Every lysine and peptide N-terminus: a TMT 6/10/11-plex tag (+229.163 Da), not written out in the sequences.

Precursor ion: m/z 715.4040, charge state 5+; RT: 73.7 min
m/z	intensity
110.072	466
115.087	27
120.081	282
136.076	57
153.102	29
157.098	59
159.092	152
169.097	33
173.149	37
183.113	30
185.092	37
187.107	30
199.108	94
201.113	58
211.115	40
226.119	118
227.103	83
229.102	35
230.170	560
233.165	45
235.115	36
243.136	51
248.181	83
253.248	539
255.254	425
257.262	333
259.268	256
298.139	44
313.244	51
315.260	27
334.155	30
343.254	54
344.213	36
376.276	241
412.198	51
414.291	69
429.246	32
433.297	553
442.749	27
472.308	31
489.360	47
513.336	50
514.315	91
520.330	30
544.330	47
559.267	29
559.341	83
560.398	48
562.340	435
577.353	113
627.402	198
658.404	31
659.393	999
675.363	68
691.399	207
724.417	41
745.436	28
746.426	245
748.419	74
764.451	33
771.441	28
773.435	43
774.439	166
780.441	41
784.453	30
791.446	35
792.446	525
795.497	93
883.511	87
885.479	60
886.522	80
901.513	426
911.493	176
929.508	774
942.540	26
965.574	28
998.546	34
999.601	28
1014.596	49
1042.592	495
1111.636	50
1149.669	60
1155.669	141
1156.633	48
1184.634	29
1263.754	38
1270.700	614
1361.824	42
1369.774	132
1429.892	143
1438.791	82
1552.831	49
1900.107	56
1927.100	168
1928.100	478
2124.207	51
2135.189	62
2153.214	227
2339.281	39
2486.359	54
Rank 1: IAYNTHLIDVSNKPQWFLEVSPEGK (99%)
Formula: C157[13C]12H261N36[15N]3O45
Share of listed intensity explained: 71%
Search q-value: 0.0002
Observed mass: 3571.984 Da
Order taken from the database: S11-K13, P14-Q15, L18-V20
Matched peaks: {"110.07": "immonium H", "120.08": "immonium F", "136.08": "immonium Y", "157.10": "internal SP-CO", "159.09": "immonium W", "169.10": "internal VS-H2O", "185.09": "internal SP", "187.11": "internal VS", "199.11": "internal PE-CO", "226.12": "internal PQ", "227.10": "internal PE", "230.17": "cleaved tag", "243.14": "internal LE", "315.26": "a1+", "334.16": "internal WF", "343.25": "b1+", "376.28": "y1+", "412.20": "internal PQW", "414.29": "b2+", "433.30": "y2+", "472.31": "internal NK", "544.33": "y3-H2O+", "559.27": "internal PQWF", "559.34": "b3-H2O+", "562.34": "y3+", "577.35": "b3+", "658.40": "internal VSNK", "659.39": "y4+", "691.40": "b4+", "746.43": "y5+", "764.45": "a5+", "774.44": "b5-H2O+", "780.44": "b16+++", "792.45": "b5+", "901.51": "a6+", "911.49": "b6-H2O+", "929.51": "b6+", "1014.60": "a7+", "1042.59": "b7+", "1155.67": "b8+", "1270.70": "b9+", "1369.77": "b10+", "1438.79": "b11-H2O+", "1552.83": "b12-H2O+", "1900.11": "a13+", "1928.10": "b13+", "2135.19": "b15-H2O+", "2153.21": "b15+", "2339.28": "b16+", "2486.36": "b17+"}

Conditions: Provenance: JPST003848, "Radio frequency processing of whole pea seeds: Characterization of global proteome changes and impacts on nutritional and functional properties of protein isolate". Species sampled: Lathyrus oleraceus subsp. oleraceus. Recorded for this sample: material: seed protein isolate. The peptides come from proteins digested with trypsin. These spectra were measured on Q Exactive.